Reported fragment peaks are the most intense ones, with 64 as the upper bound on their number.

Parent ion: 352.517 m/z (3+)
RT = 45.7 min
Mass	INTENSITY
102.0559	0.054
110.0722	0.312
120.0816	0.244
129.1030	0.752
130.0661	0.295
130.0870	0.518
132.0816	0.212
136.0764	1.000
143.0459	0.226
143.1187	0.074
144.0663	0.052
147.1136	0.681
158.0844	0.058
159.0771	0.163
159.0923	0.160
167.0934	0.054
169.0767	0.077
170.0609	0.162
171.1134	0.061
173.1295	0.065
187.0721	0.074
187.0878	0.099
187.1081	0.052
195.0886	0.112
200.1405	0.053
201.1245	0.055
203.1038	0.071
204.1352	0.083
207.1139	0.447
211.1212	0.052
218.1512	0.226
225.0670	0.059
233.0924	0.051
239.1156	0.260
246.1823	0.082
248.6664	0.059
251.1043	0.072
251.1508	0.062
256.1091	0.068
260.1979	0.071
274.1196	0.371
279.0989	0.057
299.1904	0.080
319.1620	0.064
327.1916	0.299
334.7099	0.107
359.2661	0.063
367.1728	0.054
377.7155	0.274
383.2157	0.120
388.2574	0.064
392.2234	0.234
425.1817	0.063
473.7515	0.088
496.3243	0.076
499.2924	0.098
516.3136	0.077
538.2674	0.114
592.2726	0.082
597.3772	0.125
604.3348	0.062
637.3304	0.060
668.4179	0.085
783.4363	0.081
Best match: DWTHQGIAK (firm)
Calculated monoisotopic mass: 1054.5196 Da; Share of listed intensity explained: 39%; Precursor neutral mass: 1054.529 Da
Peak assignments:
mz,ion
110.0722,Imm-H
129.1030,y1-H2O
130.0870,y1-NH3
147.1136,y1
159.0923,Imm-W
200.1405,y2-H2O
201.1245,y2-NH3
218.1512,y2
274.1196,a2
327.1916,y6^2
367.1728,internal-THQ
377.7155,y7^2
388.2574,y4
499.2924,y5-NH3
516.3136,y5

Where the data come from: The sample derives from Homo sapiens. Digested with trypsin. Fragmented using HCD.